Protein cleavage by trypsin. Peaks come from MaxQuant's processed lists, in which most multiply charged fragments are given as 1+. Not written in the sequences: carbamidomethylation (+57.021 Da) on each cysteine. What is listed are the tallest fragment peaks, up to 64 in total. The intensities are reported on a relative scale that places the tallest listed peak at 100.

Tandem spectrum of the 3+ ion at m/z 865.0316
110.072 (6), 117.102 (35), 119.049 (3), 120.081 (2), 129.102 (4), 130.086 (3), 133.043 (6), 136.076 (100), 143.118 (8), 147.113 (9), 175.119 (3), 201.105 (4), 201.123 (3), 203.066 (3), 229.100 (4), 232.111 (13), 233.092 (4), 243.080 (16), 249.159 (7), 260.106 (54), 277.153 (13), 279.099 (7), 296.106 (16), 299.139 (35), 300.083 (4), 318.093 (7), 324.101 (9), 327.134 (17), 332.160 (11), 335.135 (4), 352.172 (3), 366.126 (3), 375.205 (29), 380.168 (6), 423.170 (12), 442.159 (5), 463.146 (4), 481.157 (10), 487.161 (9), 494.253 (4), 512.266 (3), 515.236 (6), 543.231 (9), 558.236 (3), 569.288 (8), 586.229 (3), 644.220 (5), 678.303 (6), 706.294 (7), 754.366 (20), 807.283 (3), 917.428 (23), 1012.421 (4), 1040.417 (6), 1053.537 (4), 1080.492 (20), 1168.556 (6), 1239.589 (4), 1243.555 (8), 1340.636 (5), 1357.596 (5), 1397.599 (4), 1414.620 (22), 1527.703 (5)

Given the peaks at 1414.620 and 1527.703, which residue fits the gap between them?
Gap 113.083: leucine or isoleucine (L/I), residue mass 113.084.

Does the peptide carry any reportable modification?
None to report.

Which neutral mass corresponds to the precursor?
It comes to 2592.073 Da, via (m/z − 1.00728) × 3.

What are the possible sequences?
- VCYYYDSDIGNYYYGQGHPMK | 99%

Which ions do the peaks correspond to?
147.113 y1 +K; 375.205 y3 +PM; 512.266 y4 +H; 569.288 y5 +G; 754.366 y7 +GQ; 917.428 y8 +Y; 1080.492 y9 +Y; 1243.555 y10 +Y; 1357.596 y11 +N; 1414.620 y12 +G; 1527.703 y13 +I; 260.106 b2 +VC; 423.170 b3 +Y; 586.229 b4 +Y; 129.102 y1-18; 130.086 y1-17; 494.253 y4-18; 1397.599 y12-17; 232.111 a2; 558.236 a4; 201.105 internal-PM-28; 203.066 internal-DS; 229.100 internal-PM; 279.099 internal-YD; 296.106 internal-CY-28; 299.139 internal-YY-28; 300.083 internal-DSD-18; 318.093 internal-DSD; 324.101 internal-CY; 327.134 internal-YY; 335.135 internal-GNY; 366.126 internal-YDS; 380.168 internal-GQGH; 442.159 internal-YYD; 481.157 internal-YDSD; 487.161 internal-CYY; 110.072 Imm-H; 133.043 Imm-C(cam); 136.076 Imm-Y

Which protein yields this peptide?
Histone deacetylase (LOC118273826, A0A9R0DBA9, Spodoptera frugiperda), residues 11 to 31 (not unique: other genes encoding it, 2).

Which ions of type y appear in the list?
y1, y3, y4, y5, y7, y8, y9, y10, y11, y12 and y13.

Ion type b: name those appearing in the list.
b2, b3 and b4.